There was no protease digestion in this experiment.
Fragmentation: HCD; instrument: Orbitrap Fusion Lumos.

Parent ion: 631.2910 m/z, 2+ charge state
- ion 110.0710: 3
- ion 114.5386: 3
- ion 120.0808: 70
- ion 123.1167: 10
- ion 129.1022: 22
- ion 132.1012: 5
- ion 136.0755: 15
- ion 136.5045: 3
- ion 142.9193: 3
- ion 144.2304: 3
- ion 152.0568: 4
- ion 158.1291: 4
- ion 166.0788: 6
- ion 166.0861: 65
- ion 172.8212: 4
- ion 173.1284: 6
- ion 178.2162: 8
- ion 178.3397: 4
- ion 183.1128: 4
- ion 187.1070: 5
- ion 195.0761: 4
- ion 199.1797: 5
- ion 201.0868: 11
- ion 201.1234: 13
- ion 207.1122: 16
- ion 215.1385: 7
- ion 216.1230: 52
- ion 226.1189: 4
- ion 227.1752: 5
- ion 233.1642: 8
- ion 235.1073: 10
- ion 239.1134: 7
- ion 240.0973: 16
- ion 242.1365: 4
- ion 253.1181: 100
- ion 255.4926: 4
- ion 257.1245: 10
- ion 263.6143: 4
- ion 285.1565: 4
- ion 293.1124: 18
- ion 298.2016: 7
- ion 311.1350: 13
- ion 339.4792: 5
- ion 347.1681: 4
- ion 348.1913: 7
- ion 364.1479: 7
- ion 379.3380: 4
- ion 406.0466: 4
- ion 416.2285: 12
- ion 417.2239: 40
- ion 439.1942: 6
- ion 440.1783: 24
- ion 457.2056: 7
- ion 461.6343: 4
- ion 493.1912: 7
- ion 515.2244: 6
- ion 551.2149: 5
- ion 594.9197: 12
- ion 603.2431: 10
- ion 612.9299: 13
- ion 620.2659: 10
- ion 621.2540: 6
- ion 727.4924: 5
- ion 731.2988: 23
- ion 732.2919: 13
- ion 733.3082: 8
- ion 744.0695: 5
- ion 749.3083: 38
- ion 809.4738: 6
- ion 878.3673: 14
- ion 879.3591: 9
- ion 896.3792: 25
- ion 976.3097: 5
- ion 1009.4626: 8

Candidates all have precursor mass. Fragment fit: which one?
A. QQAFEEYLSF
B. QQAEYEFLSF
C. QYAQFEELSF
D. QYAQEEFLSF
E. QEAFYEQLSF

Option: B; peptide: QQAEYEFLSF.

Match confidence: secure
Peak annotations:
166.0861 → y1+
253.1181 → y2+
257.1245 → b2+
457.2056 → b4+
620.2659 → b5+
749.3083 → b6+
896.3792 → b7+
1009.4626 → b8+
235.1073 → y2-H2O+
348.1913 → y3-H2O+
239.1134 → b2-H2O+
240.0973 → b2-NH3+
311.1350 → b3-NH3+
439.1942 → b4-H2O+
440.1783 → b4-NH3+
603.2431 → b5-NH3+
731.2988 → b6-H2O+
878.3673 → b7-H2O+
879.3591 → b7-NH3+
173.1284 → internal LS-CO
183.1128 → internal LS-H2O
201.0868 → internal AE
201.1234 → internal LS
293.1124 → internal EY
364.1479 → internal AEY
493.1912 → internal AEYE
120.0808 → imm. F
136.0755 → imm. Y